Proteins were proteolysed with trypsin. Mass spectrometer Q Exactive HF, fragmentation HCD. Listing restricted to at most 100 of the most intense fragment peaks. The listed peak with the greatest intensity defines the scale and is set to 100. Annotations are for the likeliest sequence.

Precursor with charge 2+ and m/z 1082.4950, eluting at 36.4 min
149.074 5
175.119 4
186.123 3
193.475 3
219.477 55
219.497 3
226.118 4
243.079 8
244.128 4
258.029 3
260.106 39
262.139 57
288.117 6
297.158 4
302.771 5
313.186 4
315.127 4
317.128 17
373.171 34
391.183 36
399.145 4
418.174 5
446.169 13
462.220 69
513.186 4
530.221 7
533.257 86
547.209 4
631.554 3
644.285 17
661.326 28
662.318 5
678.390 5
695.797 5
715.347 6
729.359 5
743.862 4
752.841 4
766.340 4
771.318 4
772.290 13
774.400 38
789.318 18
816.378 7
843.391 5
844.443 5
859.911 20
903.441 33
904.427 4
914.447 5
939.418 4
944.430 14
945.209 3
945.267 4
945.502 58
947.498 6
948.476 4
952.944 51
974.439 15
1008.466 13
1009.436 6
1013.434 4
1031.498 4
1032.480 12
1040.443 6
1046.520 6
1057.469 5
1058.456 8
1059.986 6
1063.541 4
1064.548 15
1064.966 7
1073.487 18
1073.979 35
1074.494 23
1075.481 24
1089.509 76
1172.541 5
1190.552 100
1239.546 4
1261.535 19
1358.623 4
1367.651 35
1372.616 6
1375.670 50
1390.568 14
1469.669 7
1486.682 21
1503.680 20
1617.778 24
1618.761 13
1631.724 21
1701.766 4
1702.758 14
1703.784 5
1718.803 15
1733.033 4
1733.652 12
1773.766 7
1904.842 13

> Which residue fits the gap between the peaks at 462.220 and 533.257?
Observed 71.037, residue mass 71.037, matched to alanine (A).

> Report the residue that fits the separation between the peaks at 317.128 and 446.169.
Difference 129.041, in line with glutamate (E) (residue mass 129.043).

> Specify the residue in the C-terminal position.
K, that is, lysine.

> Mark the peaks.
262.14 y2 +DK; 391.18 y3 +E; 462.22 y4 +A; 533.26 y5 +A; 661.33 y6 +Q; 774.40 y7 +L; 903.44 y8 +E; 1032.48 y9 +E; 1089.51 y10 +G; 1190.55 y11 +T; 1375.67 y12 +K[Carbamidomethyl]; 1617.78 y14 +NQ; 1718.80 y15 +T; 859.91 y15²⁺; 952.94 y17²⁺ +GE; 260.11 b2 +MQ; 317.13 b3 +G; 446.17 b4 +E; 547.21 b5 +T; 789.32 b7 +NQ; 974.44 b8 +K[Carbamidomethyl]; 1075.48 b9 +T; 1261.54 b11 +GE; 1390.57 b12 +E; 695.80 b12²⁺; 1503.68 b13 +L; 1631.72 b14 +Q; 816.38 b14²⁺; 1702.76 b15 +A; 1009.44 b18²⁺ +AED; 244.13 y2-H2O; 373.17 y3-H2O; 644.29 y6-NH3; 1172.54 y11-H2O; 1358.62 y12-NH3; 1486.68 y13-NH3; 743.86 y13-NH3²⁺; 1701.77 y15-NH3; 944.43 y17-NH3²⁺; 1008.47 y18-NH3²⁺; 243.08 b2-NH3; 771.32 b7-H2O; 772.29 b7-NH3; 1057.47 b9-H2O; 1058.46 b9-NH3; 418.17 a4; 1073.49 prec-H2O²⁺; 1073.98 prec-NH3²⁺; 288.12 internal GET; 313.19 internal LQA; 315.13 internal QGE

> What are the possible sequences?
* MQGETNQK[Carbamidomethyl]TGEELQAAEDK - probable